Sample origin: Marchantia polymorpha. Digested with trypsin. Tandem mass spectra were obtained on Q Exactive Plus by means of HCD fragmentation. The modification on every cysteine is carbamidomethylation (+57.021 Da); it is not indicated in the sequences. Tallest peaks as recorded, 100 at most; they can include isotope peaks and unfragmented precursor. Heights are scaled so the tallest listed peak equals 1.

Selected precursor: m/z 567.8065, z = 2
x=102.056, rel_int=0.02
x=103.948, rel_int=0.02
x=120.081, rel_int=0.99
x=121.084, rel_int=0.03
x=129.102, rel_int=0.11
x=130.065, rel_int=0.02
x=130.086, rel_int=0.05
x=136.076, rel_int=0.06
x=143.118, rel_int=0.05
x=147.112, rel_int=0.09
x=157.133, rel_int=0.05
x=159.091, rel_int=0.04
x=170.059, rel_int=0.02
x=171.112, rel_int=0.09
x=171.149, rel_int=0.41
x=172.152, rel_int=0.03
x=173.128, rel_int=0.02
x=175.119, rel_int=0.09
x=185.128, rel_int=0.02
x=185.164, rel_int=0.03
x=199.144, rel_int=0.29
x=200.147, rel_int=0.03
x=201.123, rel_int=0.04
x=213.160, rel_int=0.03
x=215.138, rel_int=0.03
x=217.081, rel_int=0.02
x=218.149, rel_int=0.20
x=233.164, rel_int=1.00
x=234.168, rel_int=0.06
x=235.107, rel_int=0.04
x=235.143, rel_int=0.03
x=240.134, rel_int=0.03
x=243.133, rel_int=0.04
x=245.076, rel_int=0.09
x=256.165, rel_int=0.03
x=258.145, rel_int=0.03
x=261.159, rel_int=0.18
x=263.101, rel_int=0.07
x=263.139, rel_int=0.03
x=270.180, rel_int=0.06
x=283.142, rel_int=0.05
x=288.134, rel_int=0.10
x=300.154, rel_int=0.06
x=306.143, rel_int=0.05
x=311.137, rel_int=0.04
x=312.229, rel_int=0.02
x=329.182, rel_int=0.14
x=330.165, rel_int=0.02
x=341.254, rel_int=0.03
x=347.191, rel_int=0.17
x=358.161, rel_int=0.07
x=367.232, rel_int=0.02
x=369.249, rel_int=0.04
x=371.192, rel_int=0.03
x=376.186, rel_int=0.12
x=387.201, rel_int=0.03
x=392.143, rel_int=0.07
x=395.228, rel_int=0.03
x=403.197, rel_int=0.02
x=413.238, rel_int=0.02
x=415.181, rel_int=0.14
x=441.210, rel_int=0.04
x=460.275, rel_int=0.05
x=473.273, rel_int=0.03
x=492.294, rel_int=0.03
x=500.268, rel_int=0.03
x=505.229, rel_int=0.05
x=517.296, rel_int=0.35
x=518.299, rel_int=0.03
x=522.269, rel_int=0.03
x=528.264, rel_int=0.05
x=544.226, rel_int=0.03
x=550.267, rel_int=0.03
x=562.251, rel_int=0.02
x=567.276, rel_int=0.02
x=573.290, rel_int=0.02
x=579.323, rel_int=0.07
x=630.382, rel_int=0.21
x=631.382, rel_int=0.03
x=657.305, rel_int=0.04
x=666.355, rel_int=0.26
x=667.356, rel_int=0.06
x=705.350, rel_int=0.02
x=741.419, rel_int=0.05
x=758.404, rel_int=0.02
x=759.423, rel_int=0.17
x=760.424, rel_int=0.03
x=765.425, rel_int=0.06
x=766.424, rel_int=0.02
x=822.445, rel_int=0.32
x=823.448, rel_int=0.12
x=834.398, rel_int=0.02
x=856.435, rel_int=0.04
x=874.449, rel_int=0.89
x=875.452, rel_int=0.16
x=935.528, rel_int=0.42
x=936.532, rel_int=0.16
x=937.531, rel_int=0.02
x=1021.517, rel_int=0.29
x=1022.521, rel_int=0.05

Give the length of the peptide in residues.
Residues: 10.

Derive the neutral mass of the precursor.
Subtract 1.00728 from the m/z and multiply the result by 2: 1133.598 Da.

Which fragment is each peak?
147.11: y(1) +K; 218.15: y(2) +A; 347.19: y(3) +E; 460.28: y(4) +I; 517.30: y(5) +G; 630.38: y(6) +L; 759.42: y(7) +E; 874.45: y(8) +D; 1021.52: y(9) +F; 261.16: b(2) +LF; 376.19: b(3) +D; 505.23: b(4) +E; 129.10: y(1)-H2O; 130.09: y(1)-NH3; 201.12: y(2)-NH3; 329.18: y(3)-H2O; 330.17: y(3)-NH3; 500.27: y(5)-NH3; 741.42: y(7)-H2O; 856.44: y(8)-H2O; 233.16: a(2); 143.12: internal LG-CO; 171.11: internal LG; 215.14: internal EL-CO; 217.08: internal DE-CO; 235.11: internal FD-CO; 243.13: internal EL; 245.08: internal DE; 263.10: internal FD; 300.15: internal ELG; 358.16: internal DEL; 371.19: internal GIEA; 392.14: internal FDE; 413.24: internal ELGI; 415.18: internal DELG; 102.06: Imm-E; 120.08: Imm-F; 121.08: Imm-F 13C; 234.17: a(2) 13C; 518.30: y(5) 13C; 631.38: y(6) 13C; 760.42: y(7) 13C; 875.45: y(8) 13C; 1022.52: y(9) 13C

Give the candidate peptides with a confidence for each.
{"LFDELGIEAK": "confident, 99%"}

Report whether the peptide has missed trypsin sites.
Zero missed sites.

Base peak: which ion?
The identity of the m/z 233.164 peak is a(2): the first 2 residues (LF), charge 1+, minus CO.

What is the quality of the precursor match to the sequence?
Taking 567.8057 as the calculated m/z, the error equals +1.4 ppm.

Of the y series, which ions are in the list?
y1, y2, y3, y4, y5, y6, y7, y8 and y9.